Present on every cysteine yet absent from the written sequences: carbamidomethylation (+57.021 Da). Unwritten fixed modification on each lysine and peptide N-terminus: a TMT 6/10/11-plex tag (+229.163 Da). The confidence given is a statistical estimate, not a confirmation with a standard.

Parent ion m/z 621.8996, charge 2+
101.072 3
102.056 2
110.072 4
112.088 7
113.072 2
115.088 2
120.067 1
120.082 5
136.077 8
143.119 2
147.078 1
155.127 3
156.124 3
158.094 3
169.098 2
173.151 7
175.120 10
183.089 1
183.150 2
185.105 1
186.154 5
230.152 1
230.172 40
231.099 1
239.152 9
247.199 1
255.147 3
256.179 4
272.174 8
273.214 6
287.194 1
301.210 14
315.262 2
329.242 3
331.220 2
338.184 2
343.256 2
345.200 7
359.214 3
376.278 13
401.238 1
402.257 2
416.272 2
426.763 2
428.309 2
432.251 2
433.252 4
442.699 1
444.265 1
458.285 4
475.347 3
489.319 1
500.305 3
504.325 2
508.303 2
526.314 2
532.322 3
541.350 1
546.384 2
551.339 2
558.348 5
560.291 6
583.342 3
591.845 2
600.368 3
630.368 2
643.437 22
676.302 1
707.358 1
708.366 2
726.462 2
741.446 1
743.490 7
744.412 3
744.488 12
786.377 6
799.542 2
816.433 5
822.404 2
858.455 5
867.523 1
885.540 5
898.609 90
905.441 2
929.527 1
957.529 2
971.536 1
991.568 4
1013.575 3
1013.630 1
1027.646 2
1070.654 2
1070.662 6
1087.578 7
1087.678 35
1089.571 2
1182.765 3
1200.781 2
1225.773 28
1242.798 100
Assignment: DVRPAVK - almost certain
Modifications: only the fixed ones
Molecular formula: C50[13C]8H101N13[15N]2O14
Precursor mass error: -1.2 ppm
Backbone bonds with an ion: 6 of 6
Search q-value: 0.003
Specificity: one end was not made by the enzyme
Interpreted peaks: 112.088: imm(R-NH3) | 230.172: tag ion | 345.200: b1 | 376.278: y1 | 416.272: a2 | 444.265: b2 | 475.347: y2 | 546.384: y3 | 583.342: b3-NH3 | 600.368: b3 | 643.437: y4 | 799.542: y5 | 867.523: b6 | 898.609: y6 | 1242.798: precursor

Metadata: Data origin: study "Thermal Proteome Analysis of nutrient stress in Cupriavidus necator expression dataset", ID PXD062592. Origin (species): Cupriavidus necator H16. Sample details: strain: H16; material: cells. The digesting enzyme was trypsin. The instrument used was Q Exactive. Multiply charged fragments may be listed at their singly charged m/z, since the data were charge-deconvoluted.